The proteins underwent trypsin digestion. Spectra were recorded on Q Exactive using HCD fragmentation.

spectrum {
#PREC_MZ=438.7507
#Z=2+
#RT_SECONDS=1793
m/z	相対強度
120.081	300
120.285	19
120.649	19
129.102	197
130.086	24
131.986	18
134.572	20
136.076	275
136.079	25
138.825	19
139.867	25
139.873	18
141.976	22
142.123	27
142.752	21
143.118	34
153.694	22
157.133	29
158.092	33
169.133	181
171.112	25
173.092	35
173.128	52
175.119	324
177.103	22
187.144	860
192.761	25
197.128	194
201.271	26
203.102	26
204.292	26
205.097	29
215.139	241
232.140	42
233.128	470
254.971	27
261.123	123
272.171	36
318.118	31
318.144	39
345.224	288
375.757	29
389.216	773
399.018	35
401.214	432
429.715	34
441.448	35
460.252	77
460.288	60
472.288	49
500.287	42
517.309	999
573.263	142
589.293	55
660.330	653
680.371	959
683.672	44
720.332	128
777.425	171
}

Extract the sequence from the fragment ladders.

The precursor at m/z 438.7507, charge 2+, has a neutral mass of 875.487 Da.

The y ladder begins at 19.018 (water plus a proton) and is read from the C-terminus:
y1 175.119: +156.101 = R
y 460.288: +285.169 = a stretch that the mass alone does not identify
y 517.309: +57.021 = G
y 680.371: +163.062 = Y
y 777.425: +97.054 = P
MH+ exceeds the last y ion by 99.07, corresponding to V

b ions read from the N-terminal end; the starting point is a proton (1.007):
b2 197.128: +196.121 = possibly P + V
b 589.293: +392.165 = a stretch that the mass alone does not identify
Beyond the last b ion, up to the whole peptide (MH+, less water): 269.19 = possibly L/I + R

Joining the ladders at b 589.293 and y 460.288: 172.08 = possibly A + T
Joining the ladders at b 589.293 and y 175.119: 113.09 = L/I

What the steps support is VPYG(172.08 Da)LR; they leave the rest open. Each L may be isoleucine.

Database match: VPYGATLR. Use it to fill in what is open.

172.08: AT, 172.085 by calculation
Its calculated mass is 875.487 Da, and the precursor gives 875.487.

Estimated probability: 0.99
Fragment matches:
* 136.076 = immonium Y
* 158.092 = y1-NH3
* 169.133 = a2
* 173.092 = int AT
* 175.119 = y1
* 187.144 = int TL-CO
* 197.128 = b2
* 215.139 = int TL
* 233.128 = int PY-CO
* 261.123 = int PY
* 318.144 = int PYG
* 389.216 = y7(2+)
* 460.288 = y4
* 500.287 = y5-NH3
* 517.309 = y5
* 589.293 = b6
* 680.371 = y6
* 777.425 = y7